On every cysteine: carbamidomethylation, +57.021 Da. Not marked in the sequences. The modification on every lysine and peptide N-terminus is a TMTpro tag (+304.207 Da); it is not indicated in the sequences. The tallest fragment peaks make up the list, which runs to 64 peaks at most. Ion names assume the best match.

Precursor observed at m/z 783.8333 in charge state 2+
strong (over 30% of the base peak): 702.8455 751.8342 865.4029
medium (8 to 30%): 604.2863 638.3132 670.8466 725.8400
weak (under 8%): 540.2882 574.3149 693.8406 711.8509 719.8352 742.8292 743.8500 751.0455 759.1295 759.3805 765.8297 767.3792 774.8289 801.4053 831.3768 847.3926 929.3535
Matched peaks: 540.2882 y5-CH4SO+ | 574.3149 b3-CH4SO+ | 604.2863 y5+ | 638.3132 b3+ | 751.8342 parent-CH4SO++ | 774.8289 parent-H2O++ | 831.3768 y8-H3PO4+ | 865.4029 b6-H3PO4+ | 929.3535 y8+
Ranked matches:
1. M[Oxidation]ADTGS[Phospho]PGM[Oxidation]QR [55%]
Measured neutral mass: 1565.652 Da

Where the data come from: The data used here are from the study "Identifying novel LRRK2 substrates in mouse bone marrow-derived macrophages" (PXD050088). In terms of species, the sample is from Mus musculus. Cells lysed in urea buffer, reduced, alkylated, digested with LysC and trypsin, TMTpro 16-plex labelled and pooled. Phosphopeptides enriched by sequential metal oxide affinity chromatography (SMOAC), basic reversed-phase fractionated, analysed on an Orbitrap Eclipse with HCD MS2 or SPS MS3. Sample conditions: material: bone marrow-derived macrophages. The digestion used trypsin. Instrument: Orbitrap Eclipse (fragmentation by CID).